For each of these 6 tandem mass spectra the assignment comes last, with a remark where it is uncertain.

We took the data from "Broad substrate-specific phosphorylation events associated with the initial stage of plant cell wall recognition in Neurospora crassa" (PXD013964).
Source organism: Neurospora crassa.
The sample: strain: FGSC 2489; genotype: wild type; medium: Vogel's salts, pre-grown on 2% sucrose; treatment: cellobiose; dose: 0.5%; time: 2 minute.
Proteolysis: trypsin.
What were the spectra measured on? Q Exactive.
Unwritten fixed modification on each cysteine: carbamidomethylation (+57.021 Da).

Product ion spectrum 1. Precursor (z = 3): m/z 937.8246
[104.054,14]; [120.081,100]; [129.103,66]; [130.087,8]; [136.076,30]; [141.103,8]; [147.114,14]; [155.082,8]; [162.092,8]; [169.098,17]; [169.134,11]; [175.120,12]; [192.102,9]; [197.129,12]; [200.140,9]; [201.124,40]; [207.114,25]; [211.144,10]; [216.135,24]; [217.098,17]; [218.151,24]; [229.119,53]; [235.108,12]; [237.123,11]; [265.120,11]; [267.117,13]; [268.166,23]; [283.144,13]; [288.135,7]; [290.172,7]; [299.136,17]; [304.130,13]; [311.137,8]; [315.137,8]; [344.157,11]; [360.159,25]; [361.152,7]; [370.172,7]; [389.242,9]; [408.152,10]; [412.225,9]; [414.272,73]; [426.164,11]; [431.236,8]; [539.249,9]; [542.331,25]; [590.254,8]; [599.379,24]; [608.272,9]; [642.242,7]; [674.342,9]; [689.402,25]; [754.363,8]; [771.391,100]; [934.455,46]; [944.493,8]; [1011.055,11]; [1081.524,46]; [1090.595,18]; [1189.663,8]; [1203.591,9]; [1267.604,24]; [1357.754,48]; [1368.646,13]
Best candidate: FSSGPSNLFGAATSKPAVSSNLFGAPVAK isolated at M+2 [probable, 85%]; alternatively another sequence or form [unlikely, 15%]
Bonds covered: 9 of 28
Protein's organism: Neurospora crassa
Observed mass: 2810.452 Da (M+2 peak)
Order taken from the database: F1-S2, S3-K15, P16-A17, S19-L22, G24-A25, P26-V27
Fragment annotation:
- F immonium, 120.08
- y4, 414.27
- y1-H2O, 129.10
- y14, 1357.75
- y2-NH3, 201.12
- y6, 542.33
- a2, 207.11
- y7, 689.40
- y2, 218.15
- int. PAV, 268.17
- y11, 1090.60
- int. PSN, 299.14
- b2-H2O, 217.10
- y1, 147.11
- b3-H2O, 304.13
- b2, 235.11
- y2-H2O, 200.14
- y1-NH3, 130.09
- y12, 1189.66
- b4-H2O, 361.15

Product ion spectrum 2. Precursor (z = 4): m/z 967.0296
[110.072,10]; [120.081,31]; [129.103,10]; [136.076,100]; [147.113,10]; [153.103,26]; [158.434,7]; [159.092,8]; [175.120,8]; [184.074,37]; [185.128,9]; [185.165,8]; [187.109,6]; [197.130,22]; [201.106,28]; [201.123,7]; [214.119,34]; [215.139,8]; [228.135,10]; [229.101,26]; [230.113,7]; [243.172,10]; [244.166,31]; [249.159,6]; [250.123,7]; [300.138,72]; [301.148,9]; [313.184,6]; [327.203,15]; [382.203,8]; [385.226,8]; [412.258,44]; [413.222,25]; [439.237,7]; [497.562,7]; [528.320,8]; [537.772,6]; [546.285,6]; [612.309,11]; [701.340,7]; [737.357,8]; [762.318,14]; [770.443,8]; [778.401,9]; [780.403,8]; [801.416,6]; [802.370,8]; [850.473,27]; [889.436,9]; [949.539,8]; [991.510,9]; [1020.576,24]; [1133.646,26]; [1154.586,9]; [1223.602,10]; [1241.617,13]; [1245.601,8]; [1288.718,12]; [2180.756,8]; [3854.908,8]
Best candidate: VNIIGEHIDYSLYSVLPMAITADTIIAVSTHLPAPK isolated at M+2 [probable, 90%]
Bonds covered: 13 of 35
Protein's organism: Neurospora crassa
Observed mass: 3864.089 Da (M+2 peak)
Order taken from the database: V1-N2, I4-H7, I8-D9, L12-I25, S29-L32, P33-A34
Fragment annotation:
- Y immonium, 136.08
- int. PMA, 300.14
- y4, 412.26
- b2, 214.12
- y2, 244.17
- int. PM-CO, 201.11
- y8, 850.47
- y11, 1133.65
- int. PM, 229.10
- int. LPMA, 413.22
- y10, 1020.58
- int. IT-H2O, 197.13
- b3, 327.20
- b11, 1241.62
- b11-H2O++, 612.31
- y1-H2O, 129.10
- b11-H2O, 1223.60
- y1, 147.11
- int. NI, 228.14
- H immonium, 110.07
- int. AI, 185.13
- b10, 1154.59
- b9, 991.51
- b7++, 382.20
- y9, 949.54
- int. IT, 215.14
- int. SL, 201.12
- int. SV, 187.11

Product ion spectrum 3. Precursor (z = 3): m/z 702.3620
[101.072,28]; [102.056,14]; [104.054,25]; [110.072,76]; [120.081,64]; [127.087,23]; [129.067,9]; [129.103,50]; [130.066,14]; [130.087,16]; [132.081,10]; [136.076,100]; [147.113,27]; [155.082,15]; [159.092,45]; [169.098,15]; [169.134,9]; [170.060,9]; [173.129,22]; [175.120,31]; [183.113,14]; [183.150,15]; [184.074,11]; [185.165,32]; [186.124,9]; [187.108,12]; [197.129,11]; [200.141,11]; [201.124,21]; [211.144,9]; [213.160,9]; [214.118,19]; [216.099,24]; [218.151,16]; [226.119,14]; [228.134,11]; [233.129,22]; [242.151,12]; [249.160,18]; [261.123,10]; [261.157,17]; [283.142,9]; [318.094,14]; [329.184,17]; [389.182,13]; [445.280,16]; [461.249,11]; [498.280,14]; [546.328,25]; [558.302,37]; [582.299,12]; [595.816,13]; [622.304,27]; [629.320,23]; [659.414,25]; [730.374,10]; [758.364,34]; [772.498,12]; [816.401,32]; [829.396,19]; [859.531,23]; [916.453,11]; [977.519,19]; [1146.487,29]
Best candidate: GRVNAMEASDDVSLLTNLAK isolated at M+1 [confident, 99%]
Bonds covered: 12 of 19
Protein's organism: Neurospora crassa
Observed mass: 2104.064 Da (M+1 peak)
Order taken from the database: G1-A5, S9-D11, N17-L18
Fragment annotation:
- y1-H2O, 129.10
- b7, 758.36
- b11, 1146.49
- y1, 147.11
- M immonium, 104.05
- y5, 546.33
- y6, 659.41
- y8, 859.53
- b6, 629.32
- y2-NH3, 201.12
- b8, 829.40
- int. LTN, 329.18
- y2, 218.15
- y1-NH3, 130.09
- y4, 445.28
- E immonium, 102.06
- int. SDD, 318.09
- b5, 498.28
- y7, 772.50
- y2-H2O, 200.14
- a7, 730.37

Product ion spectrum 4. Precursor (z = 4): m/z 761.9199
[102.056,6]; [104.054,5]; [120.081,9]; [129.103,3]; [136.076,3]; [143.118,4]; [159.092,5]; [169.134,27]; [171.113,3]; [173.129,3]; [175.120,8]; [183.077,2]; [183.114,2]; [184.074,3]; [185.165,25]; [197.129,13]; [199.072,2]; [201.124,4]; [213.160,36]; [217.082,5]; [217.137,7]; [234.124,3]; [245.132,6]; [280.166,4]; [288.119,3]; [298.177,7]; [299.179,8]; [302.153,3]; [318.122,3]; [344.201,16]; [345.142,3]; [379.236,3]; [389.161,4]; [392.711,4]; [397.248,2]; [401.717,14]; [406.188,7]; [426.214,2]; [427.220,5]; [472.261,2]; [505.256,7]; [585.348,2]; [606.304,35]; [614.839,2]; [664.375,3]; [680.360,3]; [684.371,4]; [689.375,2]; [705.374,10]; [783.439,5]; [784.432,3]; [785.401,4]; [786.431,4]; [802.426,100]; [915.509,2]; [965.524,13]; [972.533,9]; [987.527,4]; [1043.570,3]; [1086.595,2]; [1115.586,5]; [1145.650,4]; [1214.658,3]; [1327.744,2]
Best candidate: VLMLGAGFVTRPTLDVLSEAGIPVTVACR isolated at M+2 [confident, 99%]
Bonds covered: 14 of 28
Protein's organism: Neurospora crassa
Observed mass: 3043.650 Da (M+2 peak)
Order taken from the database: V1-L2, L4-A6, G7-R11, P12-D15, V16-E19, A27-C28
Fragment annotation:
- y7, 802.43
- b2, 213.16
- y5, 606.30
- int. PV-CO, 169.13
- a2, 185.17
- b3, 344.20
- y7++, 401.72
- int. PV, 197.13
- y6, 705.37
- y9, 972.53
- F immonium, 120.08
- y1, 175.12
- y4, 505.26
- int. LM-CO, 217.14
- int. PVT, 298.18
- y3, 406.19
- int. LM, 245.13
- E immonium, 102.06
- int. PTLD, 427.22
- int. SE, 217.08
- M immonium, 104.05
- y7-H2O++, 392.71
- int. PVT-H2O, 280.17
- y7-NH3, 785.40
- int. LG-CO, 143.12
- int. VT, 201.12
- y3-NH3, 389.16
- b11, 1145.65
- b15++, 786.43
- int. VT-CO, 173.13
- int. MLG, 302.15
- y2-NH3, 318.12
- int. SEAG, 345.14
- int. SEA, 288.12
- y10, 1043.57
- int. LG, 171.11
- int. SE-H2O, 199.07
- int. PVTV, 397.25
- b6, 585.35
- int. VT-H2O, 183.11
- y8, 915.51

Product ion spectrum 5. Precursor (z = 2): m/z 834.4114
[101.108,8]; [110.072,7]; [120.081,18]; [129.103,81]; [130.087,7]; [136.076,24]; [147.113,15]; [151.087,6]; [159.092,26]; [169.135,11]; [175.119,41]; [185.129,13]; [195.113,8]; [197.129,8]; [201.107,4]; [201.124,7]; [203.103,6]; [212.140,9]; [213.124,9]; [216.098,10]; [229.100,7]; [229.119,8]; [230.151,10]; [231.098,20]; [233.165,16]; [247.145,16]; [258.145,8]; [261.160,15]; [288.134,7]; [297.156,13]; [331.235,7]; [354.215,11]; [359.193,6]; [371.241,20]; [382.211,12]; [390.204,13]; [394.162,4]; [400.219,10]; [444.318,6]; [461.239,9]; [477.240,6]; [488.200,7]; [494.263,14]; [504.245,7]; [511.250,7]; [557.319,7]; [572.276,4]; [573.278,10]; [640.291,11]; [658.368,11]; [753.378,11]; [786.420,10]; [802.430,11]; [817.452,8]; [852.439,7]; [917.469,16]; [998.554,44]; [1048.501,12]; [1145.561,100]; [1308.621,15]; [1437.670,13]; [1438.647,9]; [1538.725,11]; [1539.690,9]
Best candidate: KTEYPMMQTWPVR isolated at M+1 [confident, 99%]
Bonds covered: 11 of 12
Protein's organism: Neurospora crassa
Observed mass: 1666.808 Da (M+1 peak)
Order taken from the database: P11-V12
Fragment annotation:
- y9, 1145.56
- y1, 175.12
- W immonium, 159.09
- Y immonium, 136.08
- y3, 371.24
- int. TE, 231.10
- y7, 917.47
- y10, 1308.62
- y11, 1437.67
- y8, 1048.50
- int. PV-CO, 169.14
- y5, 658.37
- y3-NH3, 354.22
- y12, 1538.73
- b2, 230.15
- y6, 786.42
- y9++, 573.28
- b2-H2O, 212.14
- b2-NH3, 213.12
- a1, 101.11
- int. PV, 197.13
- int. TW, 288.13
- int. PM, 229.10
- b4-H2O, 504.25
- int. PMMQ, 488.20
- y4, 557.32
- b3, 359.19
- int. TE-CO, 203.10
- int. PM-CO, 201.11
- int. TEY, 394.16

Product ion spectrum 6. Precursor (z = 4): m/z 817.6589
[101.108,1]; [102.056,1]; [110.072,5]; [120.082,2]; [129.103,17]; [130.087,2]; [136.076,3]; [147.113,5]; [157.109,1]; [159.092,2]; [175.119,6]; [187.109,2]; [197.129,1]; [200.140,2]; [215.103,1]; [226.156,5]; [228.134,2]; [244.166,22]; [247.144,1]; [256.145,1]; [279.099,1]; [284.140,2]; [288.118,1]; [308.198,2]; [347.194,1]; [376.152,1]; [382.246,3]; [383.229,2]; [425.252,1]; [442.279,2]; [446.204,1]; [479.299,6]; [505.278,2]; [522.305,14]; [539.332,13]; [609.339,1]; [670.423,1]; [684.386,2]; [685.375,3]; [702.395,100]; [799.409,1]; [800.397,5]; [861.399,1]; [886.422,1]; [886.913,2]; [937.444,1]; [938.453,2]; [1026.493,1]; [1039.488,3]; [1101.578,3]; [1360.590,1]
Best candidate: KYGNFAAGTEPWKEYGRPNDWNIDLVPK isolated at M+2 [possible, 55%]; alternatively another sequence or form [possible, 45%]
Observed mass: 3266.606 Da (M+2 peak)
Fragment annotation:
- y2, 244.17
- y1-H2O, 129.10
- y1, 147.11
- y2-H2O, 226.16
- Y immonium, 136.08
- b10, 1039.49
- F immonium, 120.08
- y1-NH3, 130.09
- W immonium, 159.09
- b24+++, 937.44
- a1, 101.11
- E immonium, 102.06
- b22+++, 861.40
- b4-NH3, 446.20